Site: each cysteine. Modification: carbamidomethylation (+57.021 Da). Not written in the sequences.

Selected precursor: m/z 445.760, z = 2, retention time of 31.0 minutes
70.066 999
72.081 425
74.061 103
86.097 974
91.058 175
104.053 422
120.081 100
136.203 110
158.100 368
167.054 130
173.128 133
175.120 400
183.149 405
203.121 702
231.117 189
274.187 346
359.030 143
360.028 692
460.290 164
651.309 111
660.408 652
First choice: MVTVIATR
ID confidence: 0.90
Mods: none
Theoretical neutral mass: 889.5055 Da
Intensity explained: 52%
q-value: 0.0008
Observed mass: 889.505 Da
Order not fixed by the main ion series: M1-V2, T3-V4, I5-T7
Ion assignments: [(86.097, "imm. L/I"), (203.121, "a2+"), (660.408, "y6+"), (72.081, "imm. V"), (104.053, "imm. M"), (175.120, "y1+"), (231.117, "b2+"), (460.290, "y4+"), (74.061, "imm. T")]

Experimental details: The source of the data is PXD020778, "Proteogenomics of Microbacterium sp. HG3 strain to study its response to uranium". Source species: Microbacterium sp. Sample details: strain: HG3. The proteins underwent trypsin digestion. MS used: Q Exactive HF.